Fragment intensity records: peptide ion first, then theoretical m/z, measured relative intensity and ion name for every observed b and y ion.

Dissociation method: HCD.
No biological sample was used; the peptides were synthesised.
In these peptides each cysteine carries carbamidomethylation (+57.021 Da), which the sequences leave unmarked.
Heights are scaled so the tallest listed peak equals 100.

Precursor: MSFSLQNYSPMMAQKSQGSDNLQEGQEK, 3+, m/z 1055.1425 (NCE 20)
219.080	8 (b2)
453.180	10 (b4)
461.235	12 (y4)
566.264	16 (b5)
590.278	12 (y5)
694.323	18 (b6)
718.337	11 (y6)
774.368	19 (y14^2+)
808.366	9 (b7)
838.398	16 (y15^2+)
873.916	18 (y16^2+)
916.412	9 (b16^2+)
939.437	14 (y17^2+)
945.464	13 (y8)
971.429	21 (b8)
980.442	8 (b17^2+)
1053.483	85 (y19^2+)
1058.461	8 (b9)
1060.491	10 (y9)
1096.999	100 (y20^2+)
1147.523	6 (y10)
1178.531	49 (y21^2+)
1204.544	21 (y11)
1235.552	68 (y22^2+)
1287.575	7 (b23^2+)
1299.582	65 (y23^2+)
1356.124	13 (y24^2+)
1399.640	24 (y25^2+)
1419.635	6 (y13)

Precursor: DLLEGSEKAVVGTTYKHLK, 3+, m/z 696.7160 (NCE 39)
147.113	53 (y1)
229.118	100 (b2)
260.197	22 (y2)
342.202	14 (b3)
395.235	5 (y6^2+)
397.256	52 (y3)
471.245	4 (b4)
472.240	3 (b9^2+)
525.351	12 (y4)
650.343	5 (b13^2+)
688.414	5 (y5)
782.399	3 (b15^2+)
789.462	8 (y6)
872.436	5 (b8)
930.515	4 (y17^2+)
943.473	13 (b9)
947.531	26 (y8)
1046.599	18 (y9)
1145.668	8 (y10)
1216.705	11 (y11)

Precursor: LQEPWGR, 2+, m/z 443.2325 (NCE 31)
175.119	6 (y1)
232.140	8 (y2)
242.150	38 (b2)
258.140	12 (y4^2+)
371.193	6 (b3)
418.220	7 (y3)
515.273	100 (y4)
644.315	71 (y5)
772.374	14 (y6)

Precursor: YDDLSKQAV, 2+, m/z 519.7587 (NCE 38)
118.086	46 (y1)
189.123	19 (y2)
279.098	67 (b2)
317.182	19 (y3)
361.671	1 (b6^2+)
394.124	100 (b3)
445.277	32 (y4)
507.209	5 (b4)
532.309	38 (y5)
594.241	6 (b5)
645.393	9 (y6)
722.336	3 (b6)
760.420	10 (y7)
850.394	10 (b7)
875.447	9 (y8)
921.431	3 (b8)

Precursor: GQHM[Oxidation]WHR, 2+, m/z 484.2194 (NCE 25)
175.119	32 (y1)
186.087	17 (b2)
312.178	15 (y2)
323.146	19 (b3)
323.150	19 (y4^2+)
391.679	100 (y5^2+)
470.182	12 (b4)
498.257	26 (y3)
645.293	28 (y4)
656.261	7 (b5)
782.352	35 (y5)
793.320	10 (b6)

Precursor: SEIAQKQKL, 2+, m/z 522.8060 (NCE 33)
132.102	4 (y1)
217.082	100 (b2)
260.197	16 (y2)
322.708	1 (y5^2+)
330.166	25 (b3)
358.227	12 (y6^2+)
388.255	6 (y3)
401.203	9 (b4)
414.769	30 (y7^2+)
457.259	5 (b8^2+)
479.290	4 (y8^2+)
516.350	21 (y4)
529.262	4 (b5)
644.409	15 (y5)
657.357	3 (b6)
715.446	64 (y6)
785.415	11 (b7)
828.530	32 (y7)
913.510	1 (b8)

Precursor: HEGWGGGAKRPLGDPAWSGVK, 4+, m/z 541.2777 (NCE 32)
147.113	29 (y1)
246.181	5 (y2)
267.109	29 (b2)
284.119	2 (b5^2+)
303.203	9 (y3)
324.130	4 (b3)
341.141	2 (b7^2+)
372.706	33 (y7^2+)
390.235	27 (y4)
430.219	3 (y8^2+)
435.227	6 (b13^3+)
473.569	100 (b14^3+)
505.920	13 (b15^3+)
510.210	3 (b4)
513.619	3 (y15^3+)
518.757	7 (b10^2+)
529.599	17 (b16^3+)
532.627	10 (y16^3+)
551.634	8 (y17^3+)
567.231	7 (b5)
576.314	43 (y5)
591.625	4 (b17^3+)
613.660	4 (y18^3+)
620.636	3 (b18^3+)
632.667	14 (y19^3+)
647.351	22 (y6)
652.336	10 (b13^2+)
675.682	14 (y20^3+)
681.274	6 (b7)
705.896	10 (y13^2+)
709.850	58 (b14^2+)
741.415	4 (y14^2+)
744.404	47 (y7)
769.926	7 (y15^2+)
793.895	25 (b16^2+)
798.436	7 (y16^2+)
826.947	15 (y17^2+)
958.961	8 (b19^2+)

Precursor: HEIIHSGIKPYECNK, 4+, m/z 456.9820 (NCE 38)
131.081	7 (y2^2+)
147.113	39 (y1)
247.142	9 (b4^2+)
261.156	24 (y2)
267.109	99 (b2)
315.672	43 (b5^2+)
359.188	20 (b6^2+)
380.193	100 (b3)
387.698	44 (b7^2+)
405.676	11 (y6^2+)
421.186	34 (y3)
425.900	3 (b11^3+)
444.240	13 (b8^2+)
444.884	2 (y11^3+)
469.724	5 (y7^2+)
493.277	82 (b4)
508.288	11 (b9^2+)
526.266	3 (y8^2+)
550.229	28 (y4)
598.292	11 (y10^2+)
630.336	10 (b5)
713.292	32 (y5)
774.389	11 (b7)
810.345	58 (y6)
887.473	8 (b8)
938.440	8 (y7)

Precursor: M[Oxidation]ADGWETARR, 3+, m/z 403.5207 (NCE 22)
175.119	4 (y1)
201.632	1 (y3^2+)
219.080	11 (b2)
252.156	14 (y4^2+)
316.677	32 (y5^2+)
331.220	1 (y2)
334.107	3 (b3)
391.128	1 (b4)
402.257	1 (y3)
409.717	7 (y6^2+)
438.228	55 (y7^2+)
495.741	100 (y8^2+)
503.305	1 (y4)
531.260	60 (y9^2+)
577.208	1 (b5)
632.347	1 (y5)

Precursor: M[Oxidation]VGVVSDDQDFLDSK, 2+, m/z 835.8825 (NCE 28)
147.113	4 (y1)
234.145	21 (y2)
247.111	81 (b2)
304.133	65 (b3)
349.172	20 (y3)
403.201	67 (b4)
462.256	13 (y4)
502.269	17 (b5)
589.301	2 (b6)
609.324	21 (y5)
634.786	3 (y11^2+)
704.328	1 (b7)
724.351	12 (y6)
819.355	2 (b8)
852.410	12 (y7)
967.437	16 (y8)
1062.441	2 (b10)
1082.464	22 (y9)
1169.496	100 (y10)
1268.564	97 (y11)
1367.633	13 (y12)
1424.654	57 (y13)
1523.722	3 (y14)

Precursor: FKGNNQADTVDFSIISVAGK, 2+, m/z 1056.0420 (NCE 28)
147.113	9 (y1)
204.134	53 (y2)
275.171	97 (y3)
276.171	50 (b2)
374.240	35 (y4)
447.235	9 (b4)
461.272	100 (y5)
561.278	8 (b5)
574.356	48 (y6)
687.440	7 (y7)
689.337	21 (b6)
760.374	25 (b7)
774.472	18 (y8)
875.401	35 (b8)
918.960	10 (b17^2+)
921.540	28 (y9)
976.448	6 (b9)
982.989	19 (b19^2+)
1036.567	36 (y10)
1075.517	19 (b10)
1190.544	23 (b11)
1236.683	23 (y12)
1422.747	10 (y14)